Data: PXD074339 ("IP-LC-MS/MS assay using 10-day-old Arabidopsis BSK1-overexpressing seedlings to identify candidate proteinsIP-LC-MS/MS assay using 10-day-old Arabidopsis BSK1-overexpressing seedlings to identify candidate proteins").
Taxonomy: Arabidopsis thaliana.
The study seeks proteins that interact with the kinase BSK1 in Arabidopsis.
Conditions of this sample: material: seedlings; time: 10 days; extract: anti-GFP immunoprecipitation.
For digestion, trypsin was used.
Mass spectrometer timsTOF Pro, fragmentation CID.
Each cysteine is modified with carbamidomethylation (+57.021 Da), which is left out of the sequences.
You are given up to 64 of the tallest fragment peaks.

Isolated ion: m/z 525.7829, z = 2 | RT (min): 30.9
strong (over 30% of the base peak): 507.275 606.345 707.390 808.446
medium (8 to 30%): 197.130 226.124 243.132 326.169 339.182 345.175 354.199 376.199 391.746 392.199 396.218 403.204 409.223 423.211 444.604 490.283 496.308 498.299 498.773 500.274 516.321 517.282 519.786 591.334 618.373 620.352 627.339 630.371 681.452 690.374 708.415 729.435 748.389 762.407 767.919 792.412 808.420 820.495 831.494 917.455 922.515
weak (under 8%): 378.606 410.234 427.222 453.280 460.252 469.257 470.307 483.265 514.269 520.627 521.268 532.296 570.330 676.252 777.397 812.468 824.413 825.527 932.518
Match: ELTTVNAFR, secure
Molecular formula: C46H75N13O15 | Precursor error: +0.7 ppm | Bonds covered: 4 of 8 | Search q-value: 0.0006 | Neutral mass: 1049.551 Da | Stretches of unproven order: E1-L2, N6-R9
Annotated peaks: b2 243.132, b3-H2O 326.169, y6++ 354.199, y3-NH3 376.199, b4-H2O 427.222, y4 507.275, precursor-NH3++ 517.282, y5 606.345, y6-NH3 690.374, y6 707.390, y7 808.420